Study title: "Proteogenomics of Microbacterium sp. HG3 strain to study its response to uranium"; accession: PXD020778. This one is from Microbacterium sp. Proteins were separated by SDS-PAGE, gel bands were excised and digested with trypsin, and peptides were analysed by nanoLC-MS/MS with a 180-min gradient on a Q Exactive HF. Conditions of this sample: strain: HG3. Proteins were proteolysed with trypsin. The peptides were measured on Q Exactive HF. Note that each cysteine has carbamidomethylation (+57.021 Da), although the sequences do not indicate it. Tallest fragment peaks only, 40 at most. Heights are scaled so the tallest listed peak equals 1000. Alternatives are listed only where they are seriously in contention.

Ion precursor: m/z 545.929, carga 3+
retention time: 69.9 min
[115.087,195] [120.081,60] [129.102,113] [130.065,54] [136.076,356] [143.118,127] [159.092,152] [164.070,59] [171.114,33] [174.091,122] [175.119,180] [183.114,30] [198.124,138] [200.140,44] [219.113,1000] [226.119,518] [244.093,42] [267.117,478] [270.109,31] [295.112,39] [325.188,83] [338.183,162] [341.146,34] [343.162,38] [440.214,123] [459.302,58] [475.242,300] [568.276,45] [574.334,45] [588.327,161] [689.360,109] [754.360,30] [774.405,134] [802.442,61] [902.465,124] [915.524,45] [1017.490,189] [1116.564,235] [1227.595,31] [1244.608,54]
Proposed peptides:
* YMPQVDQWLHYR (99%)
Chemical formula: C76H106N20O19S
Bonds covered: 10 of 11
Observed mass: 1634.765 Da
Order taken from the database: Y1-M2
Identified fragments:
175.12,y1+
338.18,y2+
475.24,y3+
588.33,y4+
774.41,y5+
902.47,y6+
1017.49,y7+
1116.56,y8+
1244.61,y9+
295.11,b2+
1227.60,y9-NH3+
267.12,a2+
198.12,PQ-CO internal
226.12,PQ internal
244.09,DQ internal
325.19,PQV internal
343.16,QVD internal
440.21,PQVD internal
568.28,PQVDQ internal
136.08,imm(Y)
159.09,imm(W)